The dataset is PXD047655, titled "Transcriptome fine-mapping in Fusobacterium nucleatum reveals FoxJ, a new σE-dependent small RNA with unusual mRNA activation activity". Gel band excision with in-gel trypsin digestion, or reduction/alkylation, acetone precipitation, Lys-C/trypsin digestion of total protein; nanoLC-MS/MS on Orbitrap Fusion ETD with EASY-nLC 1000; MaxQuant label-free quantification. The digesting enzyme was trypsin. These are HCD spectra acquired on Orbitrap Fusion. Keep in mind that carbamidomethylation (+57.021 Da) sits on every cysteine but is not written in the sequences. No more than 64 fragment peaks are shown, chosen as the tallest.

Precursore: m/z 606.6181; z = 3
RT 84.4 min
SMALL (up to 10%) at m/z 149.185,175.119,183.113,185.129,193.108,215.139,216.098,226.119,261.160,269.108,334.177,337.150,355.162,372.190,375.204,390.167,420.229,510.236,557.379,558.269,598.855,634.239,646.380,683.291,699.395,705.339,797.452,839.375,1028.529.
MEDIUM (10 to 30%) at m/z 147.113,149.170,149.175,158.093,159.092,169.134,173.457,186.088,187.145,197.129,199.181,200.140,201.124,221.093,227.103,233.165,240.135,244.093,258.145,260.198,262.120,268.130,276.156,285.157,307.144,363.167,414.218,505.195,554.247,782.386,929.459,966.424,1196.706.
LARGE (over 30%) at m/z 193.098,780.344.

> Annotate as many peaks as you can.
193.10 (a2), 780.34 (y6), 258.15 (y2-H2O), 147.11 (y1), 221.09 (b2), 966.42 (y7), 276.16 (y2), 554.25 (y4), 505.20 (internal PEYD), 159.09 (Imm-W), 634.24 (internal PEYDE), 390.17 (internal PEY), 372.19 (internal NEK), 558.27 (internal NEKW), 705.34 (b11-H2O++), 683.29 (y5), 334.18 (b3), 375.20 (internal LFN)

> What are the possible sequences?
GYLFNEKWPEYDEK
Confidence in the match: 0.99